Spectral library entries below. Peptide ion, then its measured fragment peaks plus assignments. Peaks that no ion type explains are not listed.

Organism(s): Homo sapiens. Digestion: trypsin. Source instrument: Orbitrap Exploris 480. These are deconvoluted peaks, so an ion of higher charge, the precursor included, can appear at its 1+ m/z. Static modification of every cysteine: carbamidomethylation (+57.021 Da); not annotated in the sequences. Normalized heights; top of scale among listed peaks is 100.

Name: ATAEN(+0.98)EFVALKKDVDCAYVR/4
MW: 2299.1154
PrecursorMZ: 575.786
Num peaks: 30
120.081 49 imm(F)
136.076 16 imm(Y)
145.097 71 a2
155.081 34 b2-H2O
157.133 10 internal AL-CO
173.092 65 b2
175.119 37 y1
185.129 9 internal AL
201.087 21 internal AE
226.119 13 b3-H2O
242.187 7 internal LK
245.077 13 internal EN(+0.98)
437.251 16 y3
508.289 8 y4
668.319 35 y5
783.343 17 y6
882.416 19 y7
997.442 41 y8
1125.537 61 y9
1253.634 20 y10
1366.712 20 y11
1437.751 88 y12
1536.821 54 y13
1683.888 86 y14
1794.923 11 y15-H2O
1812.936 15 y15
1910.938 7 y16-NH3
1927.959 100 y16
2038.993 32 y17-H2O
2057.005 20 y17
Confidence: 0.95